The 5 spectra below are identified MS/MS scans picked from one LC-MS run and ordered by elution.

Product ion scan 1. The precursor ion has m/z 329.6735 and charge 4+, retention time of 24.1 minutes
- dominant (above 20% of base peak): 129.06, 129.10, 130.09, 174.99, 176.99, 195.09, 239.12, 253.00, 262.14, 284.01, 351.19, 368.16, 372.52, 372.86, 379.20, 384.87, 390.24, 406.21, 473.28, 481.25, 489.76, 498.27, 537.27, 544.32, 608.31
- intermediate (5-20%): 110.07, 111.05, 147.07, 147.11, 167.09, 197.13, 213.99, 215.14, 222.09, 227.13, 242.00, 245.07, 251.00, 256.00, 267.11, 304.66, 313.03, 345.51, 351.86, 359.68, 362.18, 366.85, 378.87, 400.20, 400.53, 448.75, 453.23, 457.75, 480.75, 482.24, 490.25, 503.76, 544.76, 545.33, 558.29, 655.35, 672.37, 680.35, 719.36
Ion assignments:
mz,ion
147.11,y1
262.14,y2
390.24,y3
537.27,y4
608.31,y5
304.66,y5^2
489.76,y8^2
558.29,y9^2
372.52,y9^3
406.21,y10^3
129.10,y1-H2O
130.09,y1-NH3
473.28,y4-CH4SO
544.32,y5-CH4SO
672.37,y6-CH4SO
719.36,y6-NH3
359.68,y6-H2O^2
480.75,y8-H2O^2
481.25,y8-NH3^2
368.16,int THE
110.07,Imm-H
372.86,y9^3 13C
Suggested sequence: VTHELQAM[+15.9949]KDK
How sure: 0.99

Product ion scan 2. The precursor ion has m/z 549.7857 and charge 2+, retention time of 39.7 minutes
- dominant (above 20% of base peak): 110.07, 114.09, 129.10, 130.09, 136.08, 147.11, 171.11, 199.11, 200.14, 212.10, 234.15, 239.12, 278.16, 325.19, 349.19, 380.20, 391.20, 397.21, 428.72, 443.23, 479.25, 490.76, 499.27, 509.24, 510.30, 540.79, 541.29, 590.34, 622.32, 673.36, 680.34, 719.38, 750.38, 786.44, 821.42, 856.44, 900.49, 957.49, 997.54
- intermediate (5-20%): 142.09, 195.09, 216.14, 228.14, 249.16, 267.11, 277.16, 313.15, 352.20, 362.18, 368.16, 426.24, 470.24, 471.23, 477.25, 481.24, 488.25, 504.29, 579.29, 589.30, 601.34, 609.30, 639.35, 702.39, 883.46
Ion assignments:
mz,ion
147.11,y1
278.16,y2
349.19,y3
477.25,y4
590.34,y5
719.38,y6
856.44,y7
428.72,y7^2
957.49,y8
479.25,y8^2
142.09,b1
380.20,b3
509.24,b4
622.32,b5
750.38,b6
821.42,b7
129.10,y1-H2O
130.09,y1-NH3
470.24,y8-H2O^2
362.18,b3-H2O
114.09,a1
352.20,a3
481.24,a4
540.79,precursor-H2O^2
239.12,int TH
267.11,int HE
368.16,int THE
110.07,Imm-H
541.29,precursor-H2O^2 13C
Suggested sequence: [+42.0106]-VTHELQAMK
How sure: 0.99
Probably co-isolated: TPNLYIYSK (2+, m/z 549.80): b2 199.11, y2 234.15, b3 313.15, y3 397.21, b4 426.24, b5 589.30, y5 673.36, b6 702.39, y6 786.44, y7 900.49, y8 997.54

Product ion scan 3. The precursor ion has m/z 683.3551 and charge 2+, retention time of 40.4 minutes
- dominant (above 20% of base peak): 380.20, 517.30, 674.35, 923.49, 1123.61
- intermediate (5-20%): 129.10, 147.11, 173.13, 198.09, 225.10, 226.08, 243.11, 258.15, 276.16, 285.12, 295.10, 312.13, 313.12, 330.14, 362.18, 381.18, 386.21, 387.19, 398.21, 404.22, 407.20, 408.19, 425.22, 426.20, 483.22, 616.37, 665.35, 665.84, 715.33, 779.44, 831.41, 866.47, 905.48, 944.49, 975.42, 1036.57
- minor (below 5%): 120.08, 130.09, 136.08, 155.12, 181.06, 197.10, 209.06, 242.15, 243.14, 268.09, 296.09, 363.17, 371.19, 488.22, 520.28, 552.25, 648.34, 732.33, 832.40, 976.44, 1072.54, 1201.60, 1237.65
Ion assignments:
mz,ion
147.11,y1
276.16,y2
404.22,y3
517.30,y4
616.37,y5
779.44,y6
866.47,y7
923.49,y8
1036.57,y9
1123.61,y10
1237.65,y11
243.11,b2
330.14,b3
129.10,y1-H2O
130.09,y1-NH3
258.15,y2-H2O
386.21,y3-H2O
387.19,y3-NH3
905.48,y8-H2O
225.10,b2-H2O
226.08,b2-NH3
312.13,b3-H2O
313.12,b3-NH3
425.22,b4-H2O
426.20,b4-NH3
483.22,b5-NH3
732.33,b7-H2O
831.41,b8-H2O
944.49,b9-H2O
1072.54,b10-H2O
1201.60,b11-H2O
674.35,precursor-H2O^2
242.15,int LQ
371.19,int LQE
407.20,int GSYV
136.08,Imm-Y
Suggested sequence: QNSIGSYVLQEK
How sure: 0.99

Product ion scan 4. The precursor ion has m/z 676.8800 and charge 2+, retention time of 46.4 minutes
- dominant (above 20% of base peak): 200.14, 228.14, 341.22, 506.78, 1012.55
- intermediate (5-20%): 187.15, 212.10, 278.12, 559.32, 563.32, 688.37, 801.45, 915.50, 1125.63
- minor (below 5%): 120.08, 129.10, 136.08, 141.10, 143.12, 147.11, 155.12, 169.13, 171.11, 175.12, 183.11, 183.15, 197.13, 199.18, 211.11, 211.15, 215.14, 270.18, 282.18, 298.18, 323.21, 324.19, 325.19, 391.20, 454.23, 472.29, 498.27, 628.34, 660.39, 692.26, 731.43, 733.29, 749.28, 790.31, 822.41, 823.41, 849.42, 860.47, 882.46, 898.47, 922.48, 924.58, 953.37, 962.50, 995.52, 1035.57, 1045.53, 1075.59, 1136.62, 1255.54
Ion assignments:
mz,ion
175.12,y1
472.29,y4
559.32,y5
688.37,y6
801.45,y7
915.50,y8
1012.55,y9
506.78,y9^2
1125.63,y10
563.32,y10^2
228.14,b2
341.22,b3
898.47,y8-NH3
995.52,y9-NH3
498.27,y9-NH3^2
211.11,b2-NH3
323.21,b3-H2O
324.19,b3-NH3
200.14,a2
169.13,int PV-CO
183.15,int LP-CO
197.13,int PV
211.15,int LP
212.10,int PN
298.18,int PVT
325.19,int LPN
454.23,int PNIE
Suggested sequence: NLLPNIESPVTR
How sure: 0.99

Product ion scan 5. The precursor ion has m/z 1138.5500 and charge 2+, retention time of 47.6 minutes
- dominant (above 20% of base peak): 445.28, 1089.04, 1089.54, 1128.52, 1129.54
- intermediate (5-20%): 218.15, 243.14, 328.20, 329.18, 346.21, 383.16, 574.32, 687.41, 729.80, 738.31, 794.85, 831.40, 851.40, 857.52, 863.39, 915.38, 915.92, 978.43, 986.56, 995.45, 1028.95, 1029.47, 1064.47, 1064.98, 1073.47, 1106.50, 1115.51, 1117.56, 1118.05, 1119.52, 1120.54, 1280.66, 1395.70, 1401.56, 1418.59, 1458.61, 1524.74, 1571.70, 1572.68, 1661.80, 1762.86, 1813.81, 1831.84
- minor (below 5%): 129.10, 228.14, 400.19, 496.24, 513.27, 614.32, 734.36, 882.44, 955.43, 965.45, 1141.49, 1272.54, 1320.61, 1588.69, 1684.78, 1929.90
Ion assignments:
mz,ion
218.15,y2
346.21,y3
445.28,y4
574.32,y5
687.41,y6
857.52,y8
986.56,y9
1280.66,y11
1395.70,y12
1524.74,y13
1661.80,y14
831.40,y14^2
1762.86,y15
1089.04,y19^2
1831.84,b16
129.10,y1-H2O
328.20,y3-H2O
329.18,y3-NH3
383.16,b4-H2O
496.24,b5-H2O
734.36,b7-H2O
863.39,b8-H2O
978.43,b9-H2O
1141.49,b10-H2O
1272.54,b11-H2O
1401.56,b12-H2O
1458.61,b13-H2O
729.80,b13-H2O^2
1571.70,b14-H2O
1684.78,b15-H2O
1813.81,b16-H2O
1129.54,precursor-H2O^2
228.14,int VQ
243.14,int EL
1089.54,y19^2 13C
Suggested sequence: [+42.0106]-GATELTHEDYMEGILEVQAK
How sure: 0.99

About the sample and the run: Organism of origin: Homo sapiens. Protease used: trypsin. Method used for fragmentation: HCD.